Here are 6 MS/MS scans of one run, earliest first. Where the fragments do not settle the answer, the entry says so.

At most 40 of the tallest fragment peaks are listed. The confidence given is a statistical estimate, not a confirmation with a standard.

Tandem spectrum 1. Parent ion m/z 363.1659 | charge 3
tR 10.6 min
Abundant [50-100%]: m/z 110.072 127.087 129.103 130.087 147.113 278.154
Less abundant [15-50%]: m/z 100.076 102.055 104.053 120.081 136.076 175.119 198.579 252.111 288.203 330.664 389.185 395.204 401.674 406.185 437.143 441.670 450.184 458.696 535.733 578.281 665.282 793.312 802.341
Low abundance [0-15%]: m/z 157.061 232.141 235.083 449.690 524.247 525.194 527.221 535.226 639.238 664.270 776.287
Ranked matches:
#1 (carb)-KNHEEEMK, probability 99%
Residues the ladder does not order: none
Fragment annotation: 102.055 immonium E; 104.053 immonium M; 110.072 immonium H; 129.103 y_1-H2O; 130.087 y_1-NH3; 147.113 y_1; 252.111 internal NH; 278.154 y_2; 389.185 y_3-H2O; 401.674 y_6 2+; 406.185 b_3-NH3; 449.690 y_7-H2O 2+; 450.184 y_7-NH3 2+; 458.696 y_7 2+; 525.194 internal HEEE; 535.226 b_4-NH3; 664.270 b_5-NH3; 665.282 y_5; 793.312 b_6-NH3; 802.341 y_6

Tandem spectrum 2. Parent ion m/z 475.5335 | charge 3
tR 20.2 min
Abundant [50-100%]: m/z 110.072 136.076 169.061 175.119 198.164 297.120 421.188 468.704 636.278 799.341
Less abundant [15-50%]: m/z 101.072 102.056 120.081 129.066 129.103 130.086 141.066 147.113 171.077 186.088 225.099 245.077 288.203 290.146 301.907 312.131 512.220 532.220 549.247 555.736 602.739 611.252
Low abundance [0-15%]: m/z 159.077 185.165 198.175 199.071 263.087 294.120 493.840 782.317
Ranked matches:
#1 Q(deam)GQSSHYSQMDR, probability 55%
#2 QGQ(deam)SSHYSQMDR, probability 40%
The doubt is over which residue is modified.
Source protein: Repetin (RPTN, Q6XPR3)
Fragment annotation, assuming the first: 101.072 immonium Q; 102.056 a_1; 110.072 immonium H; 136.076 immonium Y; 159.077 a_2; 169.061 b_2-H2O; 175.119 y_1; 186.088 internal GQ; 225.099 internal SH; 290.146 y_2; 294.120 internal SSH-H2O; 297.120 b_3-H2O; 312.131 internal SSH; 421.188 y_3; 468.704 y_7 2+; 512.220 y_8 2+; 532.220 y_4-NH3; 549.247 y_4; 555.736 y_9 2+; 611.252 y_10-NH3 2+; 636.278 y_5; 782.317 y_6-NH3; 799.341 y_6

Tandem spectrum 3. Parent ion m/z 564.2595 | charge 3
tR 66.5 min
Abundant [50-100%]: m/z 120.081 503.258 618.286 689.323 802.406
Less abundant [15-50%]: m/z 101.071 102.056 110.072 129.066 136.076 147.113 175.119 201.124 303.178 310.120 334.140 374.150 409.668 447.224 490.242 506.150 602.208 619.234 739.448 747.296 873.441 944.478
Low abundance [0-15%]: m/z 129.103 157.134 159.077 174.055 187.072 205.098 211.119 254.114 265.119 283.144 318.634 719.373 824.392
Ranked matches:
#1 QC(cam)ADLETAIADAEQR, probability 65%
#2 QC(cam)AN(deam)LETAIADAEQR, probability 20%
#3 anything else, probability 15%
More than one peptide fits the precursor and some of the fragments.
Fragment annotation, assuming the first: 101.071 a_1; 102.056 immonium E; 175.119 y_1; 303.178 y_2; 503.258 y_4; 618.286 y_5; 689.323 y_6; 802.406 y_7; 873.441 y_8

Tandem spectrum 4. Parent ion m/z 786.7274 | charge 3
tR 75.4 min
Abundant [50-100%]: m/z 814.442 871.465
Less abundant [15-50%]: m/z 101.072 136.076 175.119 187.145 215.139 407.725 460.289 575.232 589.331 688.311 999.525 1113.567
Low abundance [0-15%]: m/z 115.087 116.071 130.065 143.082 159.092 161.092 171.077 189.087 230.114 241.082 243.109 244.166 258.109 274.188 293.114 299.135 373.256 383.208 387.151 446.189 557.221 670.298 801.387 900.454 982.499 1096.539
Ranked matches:
#1 STQEEIWTLR(cit)NQGPQESVVR, probability 98%
Source protein: Periplakin (PPL, O60437)
Residues the ladder does not order: S1-T2, Q3-E4, W7-R10, P14-Q15
Fragment annotation: 101.072 immonium Q; 159.092 immonium W; 161.092 a_2; 171.077 b_2-H2O; 175.119 y_1; 187.145 internal TL-CO; 189.087 b_2; 215.139 internal TL; 230.114 internal TQ; 243.109 internal NQ; 258.109 internal QE; 274.188 y_2; 299.135 b_3-H2O; 373.256 y_3; 387.151 internal QEE; 407.725 y_7 2+; 446.189 b_4; 460.289 y_4; 557.221 b_5-H2O; 575.232 b_5; 589.331 y_5; 688.311 b_6; 814.442 y_7; 871.465 y_8; 982.499 y_9-NH3; 999.525 y_9; 1096.539 y_10-NH3; 1113.567 y_10

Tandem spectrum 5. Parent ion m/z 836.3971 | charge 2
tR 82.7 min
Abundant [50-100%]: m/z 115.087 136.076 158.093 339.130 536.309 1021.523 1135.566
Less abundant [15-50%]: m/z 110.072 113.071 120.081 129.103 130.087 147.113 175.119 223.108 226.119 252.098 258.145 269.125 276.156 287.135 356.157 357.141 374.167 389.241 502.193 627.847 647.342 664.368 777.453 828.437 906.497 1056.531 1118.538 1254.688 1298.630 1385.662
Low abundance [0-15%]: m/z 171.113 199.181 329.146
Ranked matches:
#1 (carb)-SRSYNDELQFLEK, probability 90%
Source protein: RNA-splicing ligase RtcB homolog (RTCB, Q9Y3I0)
Residues the ladder does not order: S1-R2
Fragment annotation: 120.081 immonium F; 129.103 y_1-H2O; 130.087 y_1-NH3; 136.076 immonium Y; 147.113 y_1; 258.145 y_2-H2O; 276.156 y_2; 389.241 y_3; 536.309 y_4; 647.342 y_5-NH3; 664.368 y_5; 777.453 y_6; 906.497 y_7; 1021.523 y_8; 1118.538 y_9-NH3; 1135.566 y_9; 1298.630 y_10; 1385.662 y_11

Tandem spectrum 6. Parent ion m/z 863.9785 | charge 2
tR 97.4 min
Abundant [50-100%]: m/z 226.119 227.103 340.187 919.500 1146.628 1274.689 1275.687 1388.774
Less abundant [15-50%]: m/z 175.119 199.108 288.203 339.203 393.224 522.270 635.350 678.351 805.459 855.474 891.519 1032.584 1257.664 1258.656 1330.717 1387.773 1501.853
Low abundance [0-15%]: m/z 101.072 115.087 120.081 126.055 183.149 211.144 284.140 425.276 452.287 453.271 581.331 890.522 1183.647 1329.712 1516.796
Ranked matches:
#1 PQ(deam)LLQNINGIIEAFR, probability 70%
#2 PQLLQ(deam)NINGIIEAFR, probability 25%
The doubt is over which residue is modified.
Source protein: Cornulin (CRNN, Q9UBG3)
Fragment annotation, assuming the first: 101.072 immonium Q; 120.081 immonium F; 175.119 y_1; 199.108 a_2; 227.103 b_2; 340.187 b_3; 393.224 y_3; 425.276 a_4; 453.271 b_4; 522.270 y_4; 581.331 b_5; 635.350 y_5; 678.351 b_6-NH3; 805.459 y_7; 855.474 precursor-NH3 2+; 919.500 y_8; 1032.584 y_9; 1146.628 y_10; 1257.664 y_11-NH3; 1274.689 y_11; 1275.687 y_11 M+1; 1387.773 y_12

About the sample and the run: The sample was sourced from Homo sapiens. Recorded for this sample: material: saliva; clinical group: healthy; fraction: 2. Protein digestion was performed with trypsin. The spectra were recorded with HCD fragmentation.